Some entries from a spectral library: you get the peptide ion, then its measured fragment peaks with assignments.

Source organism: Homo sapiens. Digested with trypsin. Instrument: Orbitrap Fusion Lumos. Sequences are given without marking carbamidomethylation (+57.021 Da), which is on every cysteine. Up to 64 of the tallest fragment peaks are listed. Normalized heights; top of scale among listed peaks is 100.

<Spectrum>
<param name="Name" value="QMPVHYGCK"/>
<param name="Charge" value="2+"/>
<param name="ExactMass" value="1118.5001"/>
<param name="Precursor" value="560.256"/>
<peaks>
<ion mz="110.071" intensity="17" label="Imm-H"/>
<ion mz="129.102" intensity="28" label="y_1-H2O"/>
<ion mz="130.086" intensity="7" label="y_1-NH3"/>
<ion mz="131.118" intensity="5"/>
<ion mz="133.043" intensity="5" label="Imm-C(cam)"/>
<ion mz="147.112" intensity="17" label="y_1"/>
<ion mz="159.112" intensity="31"/>
<ion mz="166.061" intensity="8"/>
<ion mz="167.081" intensity="25"/>
<ion mz="169.133" intensity="9"/>
<ion mz="173.128" intensity="6"/>
<ion mz="175.118" intensity="11"/>
<ion mz="178.193" intensity="7"/>
<ion mz="184.108" intensity="37"/>
<ion mz="187.107" intensity="11"/>
<ion mz="195.087" intensity="17"/>
<ion mz="197.128" intensity="8"/>
<ion mz="209.104" intensity="5"/>
<ion mz="214.100" intensity="25"/>
<ion mz="232.111" intensity="25" label="a_2"/>
<ion mz="242.095" intensity="16" label="b_2-H2O"/>
<ion mz="258.143" intensity="11"/>
<ion mz="260.106" intensity="13" label="b_2"/>
<ion mz="260.196" intensity="6"/>
<ion mz="273.134" intensity="13"/>
<ion mz="284.101" intensity="12"/>
<ion mz="289.160" intensity="7"/>
<ion mz="301.129" intensity="42"/>
<ion mz="332.646" intensity="7" label="y_5++"/>
<ion mz="334.187" intensity="9" label="int(PVH)"/>
<ion mz="359.188" intensity="6"/>
<ion mz="364.167" intensity="12" label="y_3"/>
<ion mz="372.167" intensity="15"/>
<ion mz="372.218" intensity="6"/>
<ion mz="430.706" intensity="31" label="y_7++"/>
<ion mz="466.733" intensity="8"/>
<ion mz="467.228" intensity="13"/>
<ion mz="479.232" intensity="20"/>
<ion mz="496.226" intensity="6" label="y_8++"/>
<ion mz="497.251" intensity="6" label="int(PVHY)"/>
<ion mz="505.238" intensity="10"/>
<ion mz="527.229" intensity="32" label="y_4"/>
<ion mz="528.226" intensity="7"/>
<ion mz="531.758" intensity="11"/>
<ion mz="543.248" intensity="12"/>
<ion mz="551.253" intensity="26" label="precursor-H2O++"/>
<ion mz="551.749" intensity="40" label="precursor-NH3++"/>
<ion mz="576.264" intensity="8" label="b_5-NH3"/>
<ion mz="618.316" intensity="9"/>
<ion mz="629.362" intensity="11"/>
<ion mz="664.290" intensity="29" label="y_5"/>
<ion mz="749.359" intensity="20"/>
<ion mz="763.361" intensity="8" label="y_6"/>
<ion mz="774.378" intensity="12"/>
<ion mz="775.398" intensity="7"/>
<ion mz="820.395" intensity="70"/>
<ion mz="843.407" intensity="8"/>
<ion mz="860.407" intensity="100" label="y_7"/>
<ion mz="876.392" intensity="9"/>
<ion mz="877.413" intensity="25"/>
<ion mz="925.438" intensity="9"/>
<ion mz="932.461" intensity="22"/>
<ion mz="944.988" intensity="6"/>
<ion mz="992.484" intensity="6"/>
</peaks>
</Spectrum>
Assignment confidence: 99%

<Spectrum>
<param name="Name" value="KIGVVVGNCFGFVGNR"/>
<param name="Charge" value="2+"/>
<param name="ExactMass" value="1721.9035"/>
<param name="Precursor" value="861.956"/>
<peaks>
<ion mz="141.102" intensity="3"/>
<ion mz="147.112" intensity="5"/>
<ion mz="157.096" intensity="5" label="int(GV)"/>
<ion mz="175.118" intensity="17" label="y_1"/>
<ion mz="178.221" intensity="4"/>
<ion mz="183.148" intensity="11"/>
<ion mz="197.164" intensity="10"/>
<ion mz="201.122" intensity="3"/>
<ion mz="211.144" intensity="3"/>
<ion mz="213.159" intensity="10"/>
<ion mz="214.191" intensity="7" label="a_2"/>
<ion mz="224.176" intensity="3" label="b_2-H2O"/>
<ion mz="225.159" intensity="5" label="b_2-NH3"/>
<ion mz="242.186" intensity="7" label="b_2"/>
<ion mz="256.165" intensity="11" label="int(GVV)"/>
<ion mz="270.181" intensity="6" label="int(IGV)"/>
<ion mz="282.181" intensity="8" label="b_3-NH3"/>
<ion mz="295.149" intensity="3"/>
<ion mz="299.208" intensity="4" label="b_3"/>
<ion mz="305.183" intensity="8"/>
<ion mz="313.260" intensity="5"/>
<ion mz="326.242" intensity="4"/>
<ion mz="341.254" intensity="5"/>
<ion mz="346.183" intensity="11" label="y_3"/>
<ion mz="347.179" intensity="3"/>
<ion mz="369.250" intensity="6" label="int(IGVV)"/>
<ion mz="370.281" intensity="17" label="a_4"/>
<ion mz="385.173" intensity="4"/>
<ion mz="398.276" intensity="12" label="b_4"/>
<ion mz="403.183" intensity="6"/>
<ion mz="445.252" intensity="6" label="y_4"/>
<ion mz="469.349" intensity="21" label="a_5"/>
<ion mz="497.344" intensity="13" label="b_5"/>
<ion mz="502.251" intensity="3"/>
<ion mz="568.417" intensity="5" label="a_6"/>
<ion mz="592.310" intensity="4"/>
<ion mz="596.413" intensity="9" label="b_6"/>
<ion mz="597.325" intensity="5"/>
<ion mz="615.333" intensity="5"/>
<ion mz="649.340" intensity="13" label="y_6"/>
<ion mz="655.351" intensity="3"/>
<ion mz="768.439" intensity="7"/>
<ion mz="796.407" intensity="10" label="y_7"/>
<ion mz="834.554" intensity="7"/>
<ion mz="843.462" intensity="7"/>
<ion mz="853.428" intensity="10"/>
<ion mz="899.455" intensity="6"/>
<ion mz="956.436" intensity="12" label="y_8"/>
<ion mz="994.529" intensity="4"/>
<ion mz="1070.486" intensity="16" label="y_9"/>
<ion mz="1110.473" intensity="5" label="y_10-NH3"/>
<ion mz="1127.502" intensity="100" label="y_10"/>
<ion mz="1142.563" intensity="6"/>
<ion mz="1143.553" intensity="5"/>
<ion mz="1209.558" intensity="5"/>
<ion mz="1210.503" intensity="3"/>
<ion mz="1226.571" intensity="91" label="y_11"/>
<ion mz="1308.617" intensity="5" label="y_12-NH3"/>
<ion mz="1325.638" intensity="77" label="y_12"/>
<ion mz="1418.676" intensity="4"/>
<ion mz="1424.709" intensity="8" label="y_13"/>
<ion mz="1481.729" intensity="54" label="y_14"/>
<ion mz="1505.712" intensity="3"/>
<ion mz="1594.806" intensity="16" label="y_15"/>
</peaks>
</Spectrum>
Assignment confidence: 99%